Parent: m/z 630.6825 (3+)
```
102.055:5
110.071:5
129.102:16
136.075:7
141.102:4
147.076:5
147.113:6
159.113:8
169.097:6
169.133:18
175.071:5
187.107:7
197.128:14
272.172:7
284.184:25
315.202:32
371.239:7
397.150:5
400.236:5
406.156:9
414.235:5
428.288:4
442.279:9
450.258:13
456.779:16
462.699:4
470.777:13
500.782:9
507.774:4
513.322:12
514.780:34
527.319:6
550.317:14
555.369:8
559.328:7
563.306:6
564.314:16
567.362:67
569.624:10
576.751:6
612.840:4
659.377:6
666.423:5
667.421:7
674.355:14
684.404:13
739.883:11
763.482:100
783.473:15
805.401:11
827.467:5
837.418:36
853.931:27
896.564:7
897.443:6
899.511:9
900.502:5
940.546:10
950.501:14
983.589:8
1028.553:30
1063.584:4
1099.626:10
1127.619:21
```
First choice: SSVKKEPALIYDMLPAK
Posterior probability: 90%
Mods: none | Formula: C86H144N20O25S | Theoretical neutral mass: 1889.0332 Da | Mass error: -4.0 ppm | Share of listed intensity explained: 24% | Cleavages seen: 10 of 16 | Protein: NUDIX hydrolase (Amuc_0278, B2UMR4)
Peak assignments:
```
102.055:5 imm. E
110.071:5 none
129.102:16 y1-18
136.075:7 imm. Y
141.102:4 none
147.076:5 a2
147.113:6 y1
159.113:8 none
169.097:6 none
169.133:18 none
175.071:5 b2
187.107:7 none
197.128:14 none
272.172:7 none
284.184:25 none
315.202:32 y3
371.239:7 none
397.150:5 none
400.236:5 none
406.156:9 none
414.235:5 b8(2+)
428.288:4 y4
442.279:9 none
450.258:13 none
456.779:16 none
462.699:4 none
470.777:13 b9(2+)
500.782:9 none
507.774:4 none
513.322:12 none
514.780:34 none
527.319:6 b10(2+)
550.317:14 none
555.369:8 none
559.328:7 y5
563.306:6 none
564.314:16 none
567.362:67 none
569.624:10 none
576.751:6 none
612.840:4 none
659.377:6 b6
666.423:5 none
667.421:7 none
674.355:14 y6
684.404:13 none
739.883:11 none
763.482:100 none
783.473:15 none
805.401:11 none
827.467:5 b8
837.418:36 y7
853.931:27 none
896.564:7 none
897.443:6 none
899.511:9 none
900.502:5 none
940.546:10 b9
950.501:14 y8
983.589:8 none
1028.553:30 none
1063.584:4 y9
1099.626:10 none
1127.619:21 none
```
Likely interfering peptide: KFRIPAADEVPVPVVPR (3+, m/z 630.71): y2 272.172, y3 371.239, y5 567.362, y7 763.482, b8 899.511, b9 1028.553, b10 1127.619

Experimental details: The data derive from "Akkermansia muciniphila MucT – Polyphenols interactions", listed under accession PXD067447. Sample: Akkermansia muciniphila ATCC BAA-835. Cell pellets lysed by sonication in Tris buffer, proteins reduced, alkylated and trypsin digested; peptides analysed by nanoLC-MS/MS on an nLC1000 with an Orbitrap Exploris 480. The sample: strain: MucT (ATCC BAA-835); material: cells; medium: basal medium; treatment: vehicle control; time: 12 h. The peptides come from proteins digested with trypsin. Fragmentation was carried out by HCD, with Orbitrap Exploris 480 as the instrument.